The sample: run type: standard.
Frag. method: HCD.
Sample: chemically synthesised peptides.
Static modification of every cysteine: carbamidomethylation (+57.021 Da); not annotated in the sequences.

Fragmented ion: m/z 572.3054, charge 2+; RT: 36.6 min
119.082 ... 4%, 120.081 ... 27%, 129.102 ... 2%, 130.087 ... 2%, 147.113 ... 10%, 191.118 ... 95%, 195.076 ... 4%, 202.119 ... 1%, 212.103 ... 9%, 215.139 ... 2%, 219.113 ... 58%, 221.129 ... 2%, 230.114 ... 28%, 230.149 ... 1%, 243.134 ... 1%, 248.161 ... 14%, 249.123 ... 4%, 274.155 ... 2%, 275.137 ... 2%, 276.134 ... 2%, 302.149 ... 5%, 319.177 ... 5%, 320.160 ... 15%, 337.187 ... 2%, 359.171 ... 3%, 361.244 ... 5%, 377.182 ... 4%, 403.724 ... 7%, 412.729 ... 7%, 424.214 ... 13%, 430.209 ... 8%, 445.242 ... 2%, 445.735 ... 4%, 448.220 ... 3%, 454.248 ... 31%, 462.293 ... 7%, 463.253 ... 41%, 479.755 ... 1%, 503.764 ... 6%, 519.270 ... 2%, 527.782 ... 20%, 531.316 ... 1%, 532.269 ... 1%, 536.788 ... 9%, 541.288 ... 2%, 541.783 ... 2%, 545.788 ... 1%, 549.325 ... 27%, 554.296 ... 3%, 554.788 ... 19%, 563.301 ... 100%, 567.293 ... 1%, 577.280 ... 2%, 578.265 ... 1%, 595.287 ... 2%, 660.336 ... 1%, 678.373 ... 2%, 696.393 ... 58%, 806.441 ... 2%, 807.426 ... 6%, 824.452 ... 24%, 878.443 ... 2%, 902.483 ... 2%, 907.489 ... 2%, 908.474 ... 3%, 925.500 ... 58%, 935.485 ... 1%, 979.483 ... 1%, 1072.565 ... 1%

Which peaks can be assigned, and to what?
y1 +K (147.11), y2 +T (248.16), y3 +L (361.24), y4 +T (462.29), y5 +S (549.33), y6 +F (696.39), y7 +Q (824.45), y7^2 (412.73), y8 +T (925.50), y8^2 (463.25), y9 +F (1072.57), y9^2 (536.79), b2 +AF (219.11), b3 +T (320.16), b4 +Q (448.22), b5 +F (595.29), y1-H2O (129.10), y1-NH3 (130.09), y2-H2O (230.15), y5-H2O (531.32), y7-H2O (806.44), y7-NH3 (807.43), y7-H2O^2 (403.72), y8-H2O (907.49), y8-NH3 (908.47), y8-H2O^2 (454.25), y9-H2O^2 (527.78), b3-H2O (302.15), b4-H2O (430.21), b5-H2O (577.28), b5-NH3 (578.27), b8-H2O (878.44), b9-H2O (979.48), a2 (191.12), a5 (567.29), prec-H2O^2 (563.30), TQ-CO internal (202.12), TQ-H2O internal (212.10), TL internal (215.14), FT-CO internal (221.13), TQ internal (230.11), FT internal (249.12), QF internal (276.13), FTQ-H2O internal (359.17), FTQ internal (377.18), Imm-F (120.08)

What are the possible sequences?
AFTQFSTLTK, 99%

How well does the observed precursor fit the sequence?
m/z calculated: 572.3059. Resulting error: -0.8 ppm.

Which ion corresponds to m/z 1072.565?
The peak at m/z 1072.565 comes from y9, that is, the last 9 residues (FTQFSTLTK), charge 1+.

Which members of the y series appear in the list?
y1, y2, y3, y4, y5, y6, y7, y8 and y9.

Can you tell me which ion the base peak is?
Ion prec-H2O^2 is the peak at m/z 563.301: the whole peptide after loss of water.